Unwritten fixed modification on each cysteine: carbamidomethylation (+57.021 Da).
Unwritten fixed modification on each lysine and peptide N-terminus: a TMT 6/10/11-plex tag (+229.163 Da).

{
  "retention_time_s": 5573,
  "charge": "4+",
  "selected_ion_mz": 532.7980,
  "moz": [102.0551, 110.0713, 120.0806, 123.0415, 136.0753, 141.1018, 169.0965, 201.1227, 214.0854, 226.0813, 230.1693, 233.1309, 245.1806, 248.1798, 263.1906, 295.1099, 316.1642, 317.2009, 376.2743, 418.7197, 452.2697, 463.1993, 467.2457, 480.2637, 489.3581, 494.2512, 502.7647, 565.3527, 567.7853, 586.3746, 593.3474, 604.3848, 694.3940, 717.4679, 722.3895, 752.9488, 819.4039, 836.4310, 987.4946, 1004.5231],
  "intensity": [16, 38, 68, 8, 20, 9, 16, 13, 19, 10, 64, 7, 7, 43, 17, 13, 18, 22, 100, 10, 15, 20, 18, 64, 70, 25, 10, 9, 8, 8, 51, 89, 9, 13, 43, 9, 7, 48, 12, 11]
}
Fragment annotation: 376.2743 is y1, 489.3581 is y2, 245.1806 is y2(2+), 604.3848 is y3, 717.4679 is y4, 317.2009 is b1, 480.2637 is b2, 593.3474 is b3, 722.3895 is b4, 836.4310 is b5, 1004.5231 is b7, 586.3746 is y3-H2O, 819.4039 is b5-NH3, 987.4946 is b7-NH3, 452.2697 is a2, 565.3527 is a3, 694.3940 is a4, 141.1018 is int. PA-CO, 169.0965 is int. PA, 295.1099 is int. FM(+15.99), 316.1642 is int. PAF, 463.1993 is int. PAFM(+15.99), 102.0551 is imm E, 120.0806 is imm F, 136.0753 is imm Y, 230.1693 is tag ion
Peptide call: SYLENPAFM(+15.99)LLDLK (confident)
Chemical formula: C93[13C]8H160N18[15N]2O27S
Calculated mass: 2127.1692 Da
Error: -2.9 ppm
Intensity explained: 78%
Order taken from the database: P6-A7, F8-L10

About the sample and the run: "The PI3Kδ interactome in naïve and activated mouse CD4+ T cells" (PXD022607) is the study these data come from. Sample organism: Mus musculus. Conditions of this sample: material: CD4+ T cell blasts; extract: streptavidin affinity purification; mixed: p110δ-AviTag vs control pull-down, unstimulated vs TCR-stimulated. The digest was prepared with trypsin. The measurements used Q Exactive Plus as the mass spectrometer and HCD for fragmentation.